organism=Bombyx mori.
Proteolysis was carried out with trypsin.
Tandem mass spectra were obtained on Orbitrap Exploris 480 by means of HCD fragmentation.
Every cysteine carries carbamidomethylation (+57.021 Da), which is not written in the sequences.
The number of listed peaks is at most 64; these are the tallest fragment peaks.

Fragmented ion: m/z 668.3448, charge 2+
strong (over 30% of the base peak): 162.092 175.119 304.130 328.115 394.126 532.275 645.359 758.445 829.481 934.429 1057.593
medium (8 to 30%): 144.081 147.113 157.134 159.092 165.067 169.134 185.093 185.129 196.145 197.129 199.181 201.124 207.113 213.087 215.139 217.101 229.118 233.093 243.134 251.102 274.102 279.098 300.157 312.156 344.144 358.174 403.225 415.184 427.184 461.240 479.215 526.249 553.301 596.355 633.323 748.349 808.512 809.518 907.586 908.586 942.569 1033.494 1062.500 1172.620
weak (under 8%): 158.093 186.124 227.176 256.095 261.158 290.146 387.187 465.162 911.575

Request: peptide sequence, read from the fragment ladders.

The precursor's neutral mass is 1334.675 Da, given m/z 668.3448 and charge 2+.

The y-ion series, read from the C-terminus, with a start of 19.018 (water plus a proton):
y1 175.119: +156.101 = R
y2 290.146: +115.027 = D
y4 532.275: +242.129 = possibly E + L/I, or K + N
y5 645.359: +113.084 = L/I
y6 758.445: +113.086 = L/I
y7 829.481: +71.036 = A
y8 942.569: +113.088 = L/I
y9 1057.593: +115.024 = D
y10 1172.620: +115.027 = tentatively D
Spacing between the final y ion and MH+: 163.06 = Y

Start at 1.007 (a proton) and follow the b series from the N-terminus:
b2 279.098: +278.091 = possibly D + Y, or F + M, or M + M(+15.99)
b3 394.126: +115.028 = D

Result: Y{115.027}DLALL{242.129}DR, incomplete where a mass is shown. L is written for L/I.

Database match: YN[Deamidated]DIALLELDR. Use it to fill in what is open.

N[Deamidated] accounts for the 115.027 gap (calc. 115.027).
EL accounts for the 242.129 gap (calc. 242.127).
The peptide's calculated mass is 1334.672 Da.

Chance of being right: 0.99
Marked peaks:
int. IA-CO	157.13
y1-NH3	158.09
y1	175.12
int. IA	185.13
int. LL-CO	199.18
int. DI-CO	201.12
int. LE-CO	215.14
int. LL	227.18
int. DI	229.12
int. LE	243.13
a2	251.10
b2	279.10
y2	290.15
int. DIA	300.16
int. N[Deamidated]DI	344.14
b3	394.13
int. N[Deamidated]DIA	415.18
y4	532.28
y5	645.36
y6	758.45
y7	829.48
y8	942.57
y9	1057.59
y10	1172.62